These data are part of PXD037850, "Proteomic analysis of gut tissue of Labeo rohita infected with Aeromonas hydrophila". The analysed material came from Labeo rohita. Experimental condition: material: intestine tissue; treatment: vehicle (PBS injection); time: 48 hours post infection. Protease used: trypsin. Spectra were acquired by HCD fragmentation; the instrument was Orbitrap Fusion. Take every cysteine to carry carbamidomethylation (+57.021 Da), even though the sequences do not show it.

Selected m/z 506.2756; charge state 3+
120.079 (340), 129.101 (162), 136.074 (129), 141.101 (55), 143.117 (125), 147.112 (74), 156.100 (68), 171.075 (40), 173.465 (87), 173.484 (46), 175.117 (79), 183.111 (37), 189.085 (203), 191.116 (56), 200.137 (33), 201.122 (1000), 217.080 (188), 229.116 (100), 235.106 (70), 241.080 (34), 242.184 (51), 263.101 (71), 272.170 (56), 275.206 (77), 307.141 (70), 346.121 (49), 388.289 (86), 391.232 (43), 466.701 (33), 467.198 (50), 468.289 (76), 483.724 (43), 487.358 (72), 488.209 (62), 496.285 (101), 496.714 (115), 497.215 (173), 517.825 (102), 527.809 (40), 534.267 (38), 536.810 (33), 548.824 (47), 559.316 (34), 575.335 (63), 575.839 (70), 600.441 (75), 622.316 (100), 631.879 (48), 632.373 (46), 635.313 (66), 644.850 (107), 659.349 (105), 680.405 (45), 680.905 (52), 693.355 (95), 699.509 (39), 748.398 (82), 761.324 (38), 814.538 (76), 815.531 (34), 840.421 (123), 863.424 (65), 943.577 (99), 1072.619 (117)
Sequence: DISEEEDVLVLKK [high, 99%]
Chemical formula: C66H113N15O25; Precursor error: +1.2 ppm; Share of listed intensity explained: 37%; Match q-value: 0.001; Specificity: one end was not made by the enzyme; Order taken from the database: D1-I2, S3-E4
Identified fragments: 147.112 (y1) | 275.206 (y2) | 388.289 (y3) | 487.358 (y4) | 600.441 (y5) | 699.509 (y6) | 814.538 (y7) | 943.577 (y8) | 1072.619 (y9) | 536.810 (y9 2+) | 644.850 (y11 2+) | 229.116 (b2) | 129.101 (y1-H2O) | 527.809 (y9-H2O 2+) | 201.122 (a2) | 346.121 (internal SEE)